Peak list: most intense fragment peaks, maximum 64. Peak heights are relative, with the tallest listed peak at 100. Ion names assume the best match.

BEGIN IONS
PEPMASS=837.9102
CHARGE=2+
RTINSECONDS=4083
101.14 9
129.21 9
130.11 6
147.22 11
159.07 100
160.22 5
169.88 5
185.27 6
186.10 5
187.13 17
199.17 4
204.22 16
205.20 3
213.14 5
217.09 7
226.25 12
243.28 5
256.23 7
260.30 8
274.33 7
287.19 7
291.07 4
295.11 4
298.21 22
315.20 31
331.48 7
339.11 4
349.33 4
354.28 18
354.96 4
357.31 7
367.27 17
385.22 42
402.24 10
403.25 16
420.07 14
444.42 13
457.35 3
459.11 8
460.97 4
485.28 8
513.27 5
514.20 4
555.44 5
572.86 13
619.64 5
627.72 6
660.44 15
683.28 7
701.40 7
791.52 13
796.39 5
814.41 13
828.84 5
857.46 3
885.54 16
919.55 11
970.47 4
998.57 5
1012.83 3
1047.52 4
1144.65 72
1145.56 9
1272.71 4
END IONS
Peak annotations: y1 at 147.22; y2 at 260.30; y4 at 444.42; y6 at 660.44; y7 at 791.52; y8 at 919.55; y9 at 1047.52; y10 at 1144.65; y10++ at 572.86; y11 at 1272.71; b2 at 217.09; b3 at 403.25; y1-H2O at 129.21; y2-NH3 at 243.28; y5-H2O at 555.44; b2-H2O at 199.17; b3-H2O at 385.22; b4-H2O at 513.27; b8-NH3 at 998.57; immonium W at 159.07; y10 M+1 at 1145.56
Putative peptide: ESWQPQQMSELALK
Confidence: 0.99
Could also be: n/a
PTMs: none; Formula: C73H115N19O24S; Mass error: -1.5 ppm; Precursor neutral mass: 1673.806 Da; Residues whose order the peaks leave open: E1-S2, S9-E10, L11-A12

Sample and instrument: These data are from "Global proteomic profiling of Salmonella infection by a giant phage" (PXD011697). The sample is from Salmonella phage SPN3US. Conditions of this sample: material: cells; medium: M9CA medium with glucose. Protease: trypsin. The data come from Orbitrap Fusion Lumos. Fragment masses are of low resolution, good to about 0.5 m/z.